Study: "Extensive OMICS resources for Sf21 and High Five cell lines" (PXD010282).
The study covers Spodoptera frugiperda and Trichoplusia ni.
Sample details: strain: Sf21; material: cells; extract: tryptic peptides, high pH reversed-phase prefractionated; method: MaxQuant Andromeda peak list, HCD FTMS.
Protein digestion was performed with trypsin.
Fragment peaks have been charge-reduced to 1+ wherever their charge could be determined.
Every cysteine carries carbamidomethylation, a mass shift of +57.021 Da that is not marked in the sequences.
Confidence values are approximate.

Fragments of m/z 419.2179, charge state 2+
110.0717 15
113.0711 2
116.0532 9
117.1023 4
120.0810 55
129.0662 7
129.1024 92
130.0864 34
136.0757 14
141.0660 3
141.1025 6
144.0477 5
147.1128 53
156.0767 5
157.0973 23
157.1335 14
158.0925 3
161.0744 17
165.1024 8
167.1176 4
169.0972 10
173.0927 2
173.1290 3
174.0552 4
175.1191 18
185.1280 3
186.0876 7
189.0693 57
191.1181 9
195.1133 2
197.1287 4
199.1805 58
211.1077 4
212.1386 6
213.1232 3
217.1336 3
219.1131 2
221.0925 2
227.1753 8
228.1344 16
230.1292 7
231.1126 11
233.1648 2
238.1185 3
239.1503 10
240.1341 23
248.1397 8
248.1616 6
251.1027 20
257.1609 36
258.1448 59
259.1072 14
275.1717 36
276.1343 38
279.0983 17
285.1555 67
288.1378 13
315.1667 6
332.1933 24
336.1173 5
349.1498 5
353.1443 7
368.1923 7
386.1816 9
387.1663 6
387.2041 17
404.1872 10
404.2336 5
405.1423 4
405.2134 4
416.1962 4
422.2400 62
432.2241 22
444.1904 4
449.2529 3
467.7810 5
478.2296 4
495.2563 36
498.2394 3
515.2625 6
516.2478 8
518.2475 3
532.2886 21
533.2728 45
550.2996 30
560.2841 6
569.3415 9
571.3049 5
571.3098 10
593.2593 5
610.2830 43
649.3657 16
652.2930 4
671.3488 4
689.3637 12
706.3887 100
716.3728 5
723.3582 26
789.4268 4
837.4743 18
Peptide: MGVQFQK (confidence 99%)
Modifications: none
Chemical formula: C37H60N10O10S
Monoisotopic mass: 836.4215 Da
Precursor mass error: -0.3 ppm
Explained intensity: 52%
Neutral mass: 836.421 Da
Residues whose order the peaks leave open: none
Ions assigned: imm F 120.08; y1-H2O+ 129.10; y1-NH3+ 130.09; y1+ 147.11; a2+ 161.07; b2+ 189.07; y2-H2O+ 257.16; y2-NH3+ 258.14; y2+ 275.17; int(GVQ) 285.16; b3+ 288.14; y3-NH3+ 405.21; b4+ 416.20; y3+ 422.24; int(GVQF) 432.22; y4-H2O+ 532.29; y4-NH3+ 533.27; y4+ 550.30; y5+ 649.37; y6-NH3+ 689.36; y6+ 706.39